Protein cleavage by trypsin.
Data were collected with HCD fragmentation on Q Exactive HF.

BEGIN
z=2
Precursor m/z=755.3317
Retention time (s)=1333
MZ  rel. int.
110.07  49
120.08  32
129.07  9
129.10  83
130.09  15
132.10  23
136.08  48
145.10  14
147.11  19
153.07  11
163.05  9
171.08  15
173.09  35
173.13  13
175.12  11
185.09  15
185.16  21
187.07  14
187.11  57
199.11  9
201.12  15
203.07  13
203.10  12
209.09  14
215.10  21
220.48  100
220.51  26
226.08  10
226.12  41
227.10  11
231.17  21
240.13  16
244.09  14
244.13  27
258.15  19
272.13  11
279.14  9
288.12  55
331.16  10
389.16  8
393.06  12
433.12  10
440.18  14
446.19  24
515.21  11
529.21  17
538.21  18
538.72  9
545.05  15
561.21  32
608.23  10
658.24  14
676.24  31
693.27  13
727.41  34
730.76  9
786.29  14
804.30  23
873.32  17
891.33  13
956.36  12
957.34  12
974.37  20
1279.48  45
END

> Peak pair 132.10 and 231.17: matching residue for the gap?
Between the peaks lies a gap of 99.07, matching valine (V), for which the residue mass is 99.07.

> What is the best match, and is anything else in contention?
{"DKSDDDQSTTADVL": 0.99}

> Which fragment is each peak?
132.10 is y1; 226.12 is b2-H2O; 227.10 is b2-NH3; 231.17 is y2; 244.13 is b2; 288.12 is int. TAD; 331.16 is b3; 389.16 is int. TTAD; 433.12 is int. SDDD; 446.19 is b4; 538.21 is b10-H2O++; 561.21 is b5; 658.24 is b6-H2O; 676.24 is b6; 786.29 is b7-H2O; 804.30 is b7; 873.32 is b8-H2O; 891.33 is b8; 974.37 is b9-H2O; 1279.48 is b12

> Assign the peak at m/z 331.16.
The identity of the m/z 331.16 peak is b3: the first 3 residues (DKS), charge 1+.

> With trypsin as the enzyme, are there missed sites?
1 missed, following K2.